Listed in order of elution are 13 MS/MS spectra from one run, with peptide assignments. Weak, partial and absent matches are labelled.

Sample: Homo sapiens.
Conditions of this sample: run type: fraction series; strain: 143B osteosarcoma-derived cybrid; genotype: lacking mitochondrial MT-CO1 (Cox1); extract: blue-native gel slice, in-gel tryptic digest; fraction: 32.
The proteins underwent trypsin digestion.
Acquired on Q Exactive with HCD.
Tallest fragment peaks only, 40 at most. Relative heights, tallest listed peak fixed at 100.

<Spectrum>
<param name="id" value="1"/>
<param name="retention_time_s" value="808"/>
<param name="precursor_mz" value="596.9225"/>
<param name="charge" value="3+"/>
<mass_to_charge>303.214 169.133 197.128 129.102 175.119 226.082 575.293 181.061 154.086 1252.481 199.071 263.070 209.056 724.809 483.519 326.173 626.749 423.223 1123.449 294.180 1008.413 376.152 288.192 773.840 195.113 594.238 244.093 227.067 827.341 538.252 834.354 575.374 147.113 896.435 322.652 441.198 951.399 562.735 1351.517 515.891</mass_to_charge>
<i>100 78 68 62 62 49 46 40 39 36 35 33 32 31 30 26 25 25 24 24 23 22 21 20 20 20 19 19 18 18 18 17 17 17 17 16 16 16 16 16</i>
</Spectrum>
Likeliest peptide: ENPPVEDSSDEDD[Carbamidomethyl]KR - 0.20 or ENPPVEDSSDED[Carbamidomethyl]DKR - 0.20 or ENPPVEDSSD[Carbamidomethyl]EDDKR - 0.20 or ENPPVEDSSDE[Carbamidomethyl]DDKR - 0.15 or anything else - 0.25
Same sequence; the site is what is uncertain.
Peak labels, taking the likeliest candidate:
mz,ion
175.119,y1
303.214,y2
834.354,y6
1008.413,y8
1123.449,y9
1252.481,y10
626.749,y10 2+
724.809,y12 2+
515.891,y13 3+
244.093,b2
226.082,b2-H2O
227.067,b2-NH3
294.180,int(PPV)
326.173,int(PVE)
423.223,int(PPVE)
441.198,int(PVED)
538.252,int(PPVED)

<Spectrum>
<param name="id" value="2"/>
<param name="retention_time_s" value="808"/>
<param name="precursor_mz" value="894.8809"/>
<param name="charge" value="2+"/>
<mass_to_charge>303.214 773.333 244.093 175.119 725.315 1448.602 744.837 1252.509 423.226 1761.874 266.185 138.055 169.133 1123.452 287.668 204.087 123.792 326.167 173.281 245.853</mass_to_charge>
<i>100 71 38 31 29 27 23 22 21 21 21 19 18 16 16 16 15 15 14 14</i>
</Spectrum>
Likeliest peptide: ENPPVEDSSDEDD[Carbamidomethyl]KR - 0.10 or ENPPVED[Carbamidomethyl]SSDEDDKR - 0.10 or ENPPVEDSSDED[Carbamidomethyl]DKR - 0.10 or ENPPVEDSSD[Carbamidomethyl]EDDKR - 0.10 or anything else - 0.60
Same sequence; the site is what is uncertain.
Peak labels, taking the likeliest candidate:
mz,ion
175.119,y1
303.214,y2
1123.452,y9
1252.509,y10
1448.602,y12
773.333,y13 2+
244.093,b2
423.226,int(PPVE)

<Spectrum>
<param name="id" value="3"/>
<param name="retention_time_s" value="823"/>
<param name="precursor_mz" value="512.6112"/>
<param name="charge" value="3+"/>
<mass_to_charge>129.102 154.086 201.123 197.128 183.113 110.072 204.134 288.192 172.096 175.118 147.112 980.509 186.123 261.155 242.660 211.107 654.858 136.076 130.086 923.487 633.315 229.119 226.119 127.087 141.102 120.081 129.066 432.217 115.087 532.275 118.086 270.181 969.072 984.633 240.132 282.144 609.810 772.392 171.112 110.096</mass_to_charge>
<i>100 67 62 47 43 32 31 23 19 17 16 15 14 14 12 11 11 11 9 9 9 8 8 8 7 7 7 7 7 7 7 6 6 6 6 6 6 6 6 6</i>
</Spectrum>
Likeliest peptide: EVAGAKPHITAAE[Carbamidomethyl]GK - 0.35 or anything else - 0.65
Peak labels:
mz,ion
147.112,y1
204.134,y2
532.275,y5
633.315,y6
980.509,y9
229.119,b2
129.102,y1-H2O
130.086,y1-NH3
186.123,y2-H2O
211.107,b2-H2O
282.144,b3-H2O
201.123,a2
110.072,immonium H

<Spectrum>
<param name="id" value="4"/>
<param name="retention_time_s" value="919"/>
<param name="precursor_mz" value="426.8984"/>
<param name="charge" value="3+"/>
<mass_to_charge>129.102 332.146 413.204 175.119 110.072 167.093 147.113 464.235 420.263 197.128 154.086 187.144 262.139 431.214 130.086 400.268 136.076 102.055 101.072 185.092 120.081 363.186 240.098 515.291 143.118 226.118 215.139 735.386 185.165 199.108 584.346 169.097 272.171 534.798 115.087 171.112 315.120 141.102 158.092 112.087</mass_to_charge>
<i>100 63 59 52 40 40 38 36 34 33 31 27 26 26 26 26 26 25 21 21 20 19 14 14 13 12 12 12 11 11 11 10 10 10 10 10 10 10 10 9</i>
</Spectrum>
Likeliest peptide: HH[Carbamidomethyl]VLGTITTDK - 0.40 or H[Carbamidomethyl]HVLGTITTDK - 0.30 or anything else - 0.30
Same sequence; the site is what is uncertain.
Peak labels, taking the likeliest candidate:
mz,ion
147.113,y1
262.139,y2
363.186,y3
464.235,y4
735.386,y7
332.146,b2
431.214,b3
129.102,y1-H2O
130.086,y1-NH3
413.204,b3-H2O
110.072,immonium H

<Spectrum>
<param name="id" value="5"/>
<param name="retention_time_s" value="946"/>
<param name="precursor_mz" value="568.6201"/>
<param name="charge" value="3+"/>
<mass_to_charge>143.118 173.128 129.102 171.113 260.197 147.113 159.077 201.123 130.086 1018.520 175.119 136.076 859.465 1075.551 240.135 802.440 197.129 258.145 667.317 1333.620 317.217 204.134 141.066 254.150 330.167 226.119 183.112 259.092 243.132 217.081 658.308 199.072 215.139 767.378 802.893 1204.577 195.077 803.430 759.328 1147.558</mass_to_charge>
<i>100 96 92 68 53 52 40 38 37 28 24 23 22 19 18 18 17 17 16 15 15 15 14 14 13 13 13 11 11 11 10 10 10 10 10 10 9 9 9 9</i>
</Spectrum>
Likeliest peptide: VASLEESEGNKQD[Carbamidomethyl]LK - 0.35 or VASLEESEGNK[Carbamidomethyl]QDLK - 0.20 or VASLE[Carbamidomethyl]ESEGNKQDLK - 0.05 or anything else - 0.40
Same sequence; the site is what is uncertain.
Peak labels, taking the likeliest candidate:
mz,ion
147.113,y1
260.197,y2
802.440,y6
859.465,y7
1075.551,y9
1204.577,y10
1333.620,y11
667.317,y11 2+
767.378,y13 2+
802.893,y14 2+
171.113,b2
258.145,b3
129.102,y1-H2O
130.086,y1-NH3
658.308,y11-H2O 2+
240.135,b3-H2O
143.118,a2
141.066,int(AS-H2O)
159.077,int(AS)
173.128,int(SL-CO)
183.112,int(SL-H2O)
199.072,int(ES-H2O)
201.123,int(SL)
215.139,int(LE-CO)
217.081,int(ES)
243.132,int(LE)
259.092,int(EE)
330.167,int(SLE)

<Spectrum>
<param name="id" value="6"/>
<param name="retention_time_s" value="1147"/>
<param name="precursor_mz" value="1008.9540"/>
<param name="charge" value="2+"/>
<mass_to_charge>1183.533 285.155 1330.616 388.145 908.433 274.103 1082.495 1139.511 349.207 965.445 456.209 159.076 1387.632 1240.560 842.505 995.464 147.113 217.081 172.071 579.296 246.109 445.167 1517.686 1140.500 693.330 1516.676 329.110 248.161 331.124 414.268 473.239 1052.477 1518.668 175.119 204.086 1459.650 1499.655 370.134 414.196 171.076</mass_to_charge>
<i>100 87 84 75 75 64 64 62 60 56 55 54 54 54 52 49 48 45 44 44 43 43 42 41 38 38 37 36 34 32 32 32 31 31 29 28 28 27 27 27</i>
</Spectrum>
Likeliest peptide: SENGLE[Carbamidomethyl]FTSSGSANTETTK - 0.50 or SE[Carbamidomethyl]NGLEFTSSGSANTETTK - 0.10 or [Carbamidomethyl]-SENGLEFTSSGSANTETTK - 0.05 or anything else - 0.35
Same sequence; the site is what is uncertain.
Peak labels, taking the likeliest candidate:
mz,ion
147.113,y1
248.161,y2
349.207,y3
579.296,y5
908.433,y9
995.464,y10
1082.495,y11
1183.533,y12
1330.616,y13
1516.676,y14
965.445,y18 2+
217.081,b2
331.124,b3
388.145,b4
1499.655,y14-NH3
370.134,b4-H2O
159.076,int(SA)
172.071,int(NG)
285.155,int(NGL)
414.196,int(ENGL)
1517.686,y14 iso1

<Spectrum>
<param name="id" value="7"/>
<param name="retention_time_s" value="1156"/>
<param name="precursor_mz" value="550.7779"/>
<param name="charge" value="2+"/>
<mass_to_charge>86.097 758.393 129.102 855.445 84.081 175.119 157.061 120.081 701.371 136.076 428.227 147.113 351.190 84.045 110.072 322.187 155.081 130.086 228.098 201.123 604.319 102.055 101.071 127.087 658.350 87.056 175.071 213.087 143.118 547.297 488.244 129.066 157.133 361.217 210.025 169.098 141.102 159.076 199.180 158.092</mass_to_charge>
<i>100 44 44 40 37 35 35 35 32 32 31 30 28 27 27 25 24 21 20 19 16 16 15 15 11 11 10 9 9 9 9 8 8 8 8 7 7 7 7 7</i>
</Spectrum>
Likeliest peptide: SSAPGPGWVSR - 0.99
Error: +0.2 ppm
Peak labels:
mz,ion
175.119,y1
361.217,y3
547.297,y4
604.319,y5
701.371,y6
351.190,y6 2+
758.393,y7
855.445,y8
428.227,y8 2+
175.071,b2
158.092,y1-NH3
157.061,b2-H2O
228.098,b3-H2O

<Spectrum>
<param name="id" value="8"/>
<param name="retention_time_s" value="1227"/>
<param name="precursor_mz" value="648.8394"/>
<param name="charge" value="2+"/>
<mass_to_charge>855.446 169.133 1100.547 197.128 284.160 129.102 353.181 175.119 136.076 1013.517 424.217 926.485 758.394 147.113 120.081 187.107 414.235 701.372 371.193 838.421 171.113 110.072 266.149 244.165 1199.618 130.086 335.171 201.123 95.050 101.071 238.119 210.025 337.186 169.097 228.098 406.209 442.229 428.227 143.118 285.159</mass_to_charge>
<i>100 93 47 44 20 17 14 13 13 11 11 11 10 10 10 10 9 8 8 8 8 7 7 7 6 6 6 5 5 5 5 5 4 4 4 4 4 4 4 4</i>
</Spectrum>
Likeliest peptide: PVSSAPGPGWVSR - 0.99
Error: +1.6 ppm
Peak labels:
mz,ion
175.119,y1
701.372,y6
758.394,y7
855.446,y8
428.227,y8 2+
926.485,y9
1013.517,y10
1100.547,y11
1199.618,y12
197.128,b2
284.160,b3
371.193,b4
442.229,b5
838.421,y8-NH3
266.149,b3-H2O
353.181,b4-H2O
424.217,b5-H2O
169.133,a2
414.235,a5
169.097,int(AP)
187.107,int(VS)

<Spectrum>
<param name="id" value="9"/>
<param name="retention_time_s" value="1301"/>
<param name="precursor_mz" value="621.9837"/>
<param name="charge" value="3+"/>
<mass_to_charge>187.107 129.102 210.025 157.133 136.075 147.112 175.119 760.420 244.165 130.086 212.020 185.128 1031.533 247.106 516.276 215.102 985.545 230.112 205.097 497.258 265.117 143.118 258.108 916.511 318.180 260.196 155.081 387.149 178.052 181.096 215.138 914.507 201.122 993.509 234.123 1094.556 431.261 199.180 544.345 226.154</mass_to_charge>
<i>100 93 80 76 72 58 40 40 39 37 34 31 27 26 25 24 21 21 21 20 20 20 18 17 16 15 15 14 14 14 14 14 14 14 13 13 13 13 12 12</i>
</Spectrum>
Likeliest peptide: FGQGIHHAAGQVGKEAEK - 0.20 or [Carbamidomethyl]-ALFGLYMSASHIASNPK - 0.15 or ALFGLYMSASH[Carbamidomethyl]IASNPK - 0.15 or anything else - 0.50
Peak labels, taking the likeliest candidate:
mz,ion
147.112,y1
760.420,y7
205.097,b2
129.102,y1-H2O
130.086,y1-NH3
230.112,y4-NH3 2+

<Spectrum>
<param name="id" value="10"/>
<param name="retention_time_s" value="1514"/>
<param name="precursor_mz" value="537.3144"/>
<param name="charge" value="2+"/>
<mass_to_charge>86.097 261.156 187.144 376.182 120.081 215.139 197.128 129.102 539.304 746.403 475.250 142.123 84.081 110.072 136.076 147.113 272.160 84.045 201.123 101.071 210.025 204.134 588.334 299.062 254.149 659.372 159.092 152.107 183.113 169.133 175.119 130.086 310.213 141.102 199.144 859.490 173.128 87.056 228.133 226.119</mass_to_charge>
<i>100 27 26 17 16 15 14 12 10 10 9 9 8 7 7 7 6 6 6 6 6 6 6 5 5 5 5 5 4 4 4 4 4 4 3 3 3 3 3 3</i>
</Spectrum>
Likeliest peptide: LTLSALVD[Carbamidomethyl]GK - 0.70 or anything else - 0.30
Peak labels:
mz,ion
147.113,y1
204.134,y2
376.182,y3
475.250,y4
588.334,y5
659.372,y6
746.403,y7
859.490,y8
215.139,b2
129.102,y1-H2O
130.086,y1-NH3
197.128,b2-H2O
310.213,b3-H2O
187.144,a2
173.128,int(LS-CO)
183.113,int(LS-H2O)
201.123,int(LS)
254.149,int(LSA-H2O)
272.160,int(LSA)
84.081,immonium K-NH3
86.097,immonium L/I

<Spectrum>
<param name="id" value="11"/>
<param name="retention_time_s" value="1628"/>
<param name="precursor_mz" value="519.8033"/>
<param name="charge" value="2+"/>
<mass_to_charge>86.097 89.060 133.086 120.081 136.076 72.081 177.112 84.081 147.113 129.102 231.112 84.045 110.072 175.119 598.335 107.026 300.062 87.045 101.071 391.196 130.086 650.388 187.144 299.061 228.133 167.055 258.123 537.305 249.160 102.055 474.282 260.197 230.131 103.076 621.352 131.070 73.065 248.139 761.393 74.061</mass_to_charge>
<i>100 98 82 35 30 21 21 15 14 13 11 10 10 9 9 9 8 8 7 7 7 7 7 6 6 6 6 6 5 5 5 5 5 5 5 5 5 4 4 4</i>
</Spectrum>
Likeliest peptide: QFLLNYLK - 0.80 or anything else - 0.20
Peak labels:
mz,ion
147.113,y1
260.197,y2
537.305,y4
650.388,y5
129.102,y1-H2O
130.086,y1-NH3
258.123,b2-H2O
598.335,b5-H2O
761.393,b6-H2O
101.071,a1
248.139,a2
391.196,int(LNY)
84.045,immonium Q-NH3
84.081,immonium K-NH3
86.097,immonium L/I
120.081,immonium F
136.076,immonium Y

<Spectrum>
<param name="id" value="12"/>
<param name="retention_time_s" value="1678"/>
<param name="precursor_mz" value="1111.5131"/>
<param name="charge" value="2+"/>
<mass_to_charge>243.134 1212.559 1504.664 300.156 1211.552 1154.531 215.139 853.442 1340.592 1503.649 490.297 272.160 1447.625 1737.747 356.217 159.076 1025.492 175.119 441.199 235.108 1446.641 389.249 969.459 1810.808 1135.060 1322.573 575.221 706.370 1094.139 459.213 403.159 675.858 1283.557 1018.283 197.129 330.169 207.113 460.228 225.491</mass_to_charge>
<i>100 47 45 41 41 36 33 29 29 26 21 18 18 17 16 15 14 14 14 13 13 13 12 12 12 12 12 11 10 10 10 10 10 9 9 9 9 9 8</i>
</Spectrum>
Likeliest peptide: IEIESFYEGED[Carbamidomethyl]FSETLTR - 0.70 or anything else - 0.30
Peak labels:
mz,ion
175.119,y1
389.249,y3
490.297,y4
706.370,y6
853.442,y7
1025.492,y8
1154.531,y9
1211.552,y10
1340.592,y11
1503.649,y12
1737.747,y14
243.134,b2
356.217,b3
1322.573,y11-H2O
215.139,a2
207.113,int(SF-CO)
235.108,int(SF)
1212.559,y10 iso1
1504.664,y12 iso1

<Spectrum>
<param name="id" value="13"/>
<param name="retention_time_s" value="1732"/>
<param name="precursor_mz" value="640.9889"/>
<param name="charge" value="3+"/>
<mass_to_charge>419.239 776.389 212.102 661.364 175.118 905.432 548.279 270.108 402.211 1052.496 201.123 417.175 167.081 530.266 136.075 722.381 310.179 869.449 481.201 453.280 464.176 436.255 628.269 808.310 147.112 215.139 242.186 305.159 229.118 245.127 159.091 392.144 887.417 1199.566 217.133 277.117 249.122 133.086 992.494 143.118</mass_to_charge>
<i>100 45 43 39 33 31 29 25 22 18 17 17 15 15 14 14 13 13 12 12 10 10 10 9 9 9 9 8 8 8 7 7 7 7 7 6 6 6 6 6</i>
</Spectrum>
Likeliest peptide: KIPNPD[Carbamidomethyl]FFEDLEPFR - 0.75 or anything else - 0.25
Peak labels:
mz,ion
175.118,y1
419.239,y3
548.279,y4
661.364,y5
776.389,y6
905.432,y7
1052.496,y8
1199.566,y9
242.186,b2
453.280,b4
722.381,b6
869.449,b7
305.159,y2-NH3
402.211,y3-NH3
530.266,y4-H2O
887.417,y7-H2O
436.255,b4-NH3
201.123,int(DL-CO)
212.102,int(PN)
217.133,int(PF-CO)
229.118,int(DL)
245.127,int(PF)
249.122,int(FE-CO)
270.108,int(PD[Carbamidomethyl])
277.117,int(FE)
392.144,int(FED)
417.175,int(PD[Carbamidomethyl]F)
481.201,int(PNPD[Carbamidomethyl])
628.269,int(PNPD[Carbamidomethyl]F)
808.310,int(PD[Carbamidomethyl]FFED)